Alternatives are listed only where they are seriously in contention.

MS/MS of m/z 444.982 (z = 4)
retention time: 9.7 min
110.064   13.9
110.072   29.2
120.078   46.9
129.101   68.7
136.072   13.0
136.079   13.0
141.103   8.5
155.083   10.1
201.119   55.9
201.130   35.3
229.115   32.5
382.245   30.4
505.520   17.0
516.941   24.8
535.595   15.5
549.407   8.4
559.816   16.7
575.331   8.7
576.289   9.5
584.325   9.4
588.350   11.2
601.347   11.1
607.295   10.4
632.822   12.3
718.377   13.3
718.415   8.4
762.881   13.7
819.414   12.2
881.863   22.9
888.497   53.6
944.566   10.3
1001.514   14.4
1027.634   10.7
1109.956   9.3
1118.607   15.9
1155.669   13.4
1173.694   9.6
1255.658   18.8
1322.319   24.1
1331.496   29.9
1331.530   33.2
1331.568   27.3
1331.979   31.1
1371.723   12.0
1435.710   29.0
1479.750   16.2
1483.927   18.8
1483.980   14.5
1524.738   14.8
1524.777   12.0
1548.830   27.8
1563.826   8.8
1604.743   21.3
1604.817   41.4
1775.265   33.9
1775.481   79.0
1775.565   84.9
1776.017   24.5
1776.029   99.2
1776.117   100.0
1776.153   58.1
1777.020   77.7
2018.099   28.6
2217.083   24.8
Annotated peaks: y(5) at 588.350; y(8) +IKD at 944.566; y(10) +QT at 1173.694; y(12) +DM[Oxidation] at 1435.710; y(12)^2 at 718.377; y(13) +L at 1548.830; y(13)^3 at 516.941; b(2) +LD at 229.115; y(1)-H2O at 129.101; y(9)-H2O at 1027.634; y(10)-H2O at 1155.669; y(12)-CH4SO at 1371.723; a(2) at 201.119
Candidate: LDLDM[Oxidation]QTIKDNQAKK
Estimated probability: 90%
Mods: oxidation on M5; Elemental formula: C74H129N21O27S; Calculated monoisotopic mass: 1775.9087 Da; Bond coverage: 5 of 14; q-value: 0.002; From protein: Cholesterol transporter ABCA5 (ABCA5, Q8WWZ7); Position in protein: 600-614

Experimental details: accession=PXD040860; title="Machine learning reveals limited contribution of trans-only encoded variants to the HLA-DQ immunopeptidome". The sample was taken from Homo sapiens. Sample details: run type: fraction series; strain: IHW09060; material: HLA-homozygous B lymphoblastoid cells; medium: RPMI with 15% fetal bovine serum and sodium pyruvate; extract: HLA-DQ-bound peptides (SPVL3 antibody affinity eluate); fraction: RP-HPLC fraction 19. Protease: none. Instrument used: TripleTOF 5600.